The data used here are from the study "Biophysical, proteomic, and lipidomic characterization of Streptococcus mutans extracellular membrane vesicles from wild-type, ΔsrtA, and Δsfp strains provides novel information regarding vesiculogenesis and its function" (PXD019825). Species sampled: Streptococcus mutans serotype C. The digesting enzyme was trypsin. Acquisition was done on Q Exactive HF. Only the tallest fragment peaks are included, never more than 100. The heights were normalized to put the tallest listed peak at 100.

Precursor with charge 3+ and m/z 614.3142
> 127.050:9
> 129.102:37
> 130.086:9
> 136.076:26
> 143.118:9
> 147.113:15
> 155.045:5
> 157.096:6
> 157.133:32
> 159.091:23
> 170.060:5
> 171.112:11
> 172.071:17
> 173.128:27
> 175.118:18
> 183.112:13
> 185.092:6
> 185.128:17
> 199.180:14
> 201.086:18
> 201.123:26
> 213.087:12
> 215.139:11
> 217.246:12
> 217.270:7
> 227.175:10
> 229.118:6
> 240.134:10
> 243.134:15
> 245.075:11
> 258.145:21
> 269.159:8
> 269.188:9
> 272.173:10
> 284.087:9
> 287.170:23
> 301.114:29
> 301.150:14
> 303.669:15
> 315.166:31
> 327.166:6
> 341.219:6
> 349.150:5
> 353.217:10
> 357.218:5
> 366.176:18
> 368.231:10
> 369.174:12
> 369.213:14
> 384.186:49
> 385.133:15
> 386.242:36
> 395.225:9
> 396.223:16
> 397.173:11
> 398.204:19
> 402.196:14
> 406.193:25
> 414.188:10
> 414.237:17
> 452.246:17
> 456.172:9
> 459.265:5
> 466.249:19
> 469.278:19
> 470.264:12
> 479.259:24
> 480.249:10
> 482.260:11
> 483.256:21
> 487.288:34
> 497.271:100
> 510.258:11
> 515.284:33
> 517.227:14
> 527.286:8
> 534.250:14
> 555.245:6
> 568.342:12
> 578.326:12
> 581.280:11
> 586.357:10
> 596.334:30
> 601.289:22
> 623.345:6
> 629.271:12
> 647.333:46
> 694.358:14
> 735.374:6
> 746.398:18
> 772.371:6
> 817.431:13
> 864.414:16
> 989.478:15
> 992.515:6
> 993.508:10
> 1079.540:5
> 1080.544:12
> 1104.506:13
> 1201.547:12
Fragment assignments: 147.113 y1 +K, 406.193 y4 +SGD, 534.250 y5 +Q, 647.333 y6 +I, 746.398 y7 +V, 817.431 y8 +A, 989.478 y10 +GD, 1104.506 y11 +D, 1201.547 y12 +P, 601.289 y12++, 172.071 b2 +GN, 301.114 b3 +E, 527.286 b5 +LI, 129.102 y1-H2O, 130.086 y1-NH3, 301.150 y3-H2O, 517.227 y5-NH3, 315.166 y6-H2O++, 155.045 b2-NH3, 284.087 b3-NH3, 397.173 b4-NH3, 510.258 b5-NH3, 623.345 b6-NH3, 341.219 int VIQ, 385.133 int PDGD, 456.172 int PDGDA
Best candidate: GNELIIPDGDAVIQSGDK, 0.99
Modifications: none
Elemental formula: C78H129N21O30
Theoretical neutral mass: 1839.9214 Da
Explained intensity: 27%
Cleavages seen: 12 of 17
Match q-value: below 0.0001
Protein: Trk system potassium uptake protein TrkA (trkA, A0AAX1K2F9)
Residues: 186-203
Organism: Streptococcus mutans
Residues the ladder does not order: G1-N2, G9-D10, S15-D17
Likely interfering peptide: AIIDEAFSKEEFAAAAR [z=3] - 175.118 y1, 185.128 b2, 459.265 y5, 735.374 y7, 864.414 y8, 992.515 y9, 1079.540 y10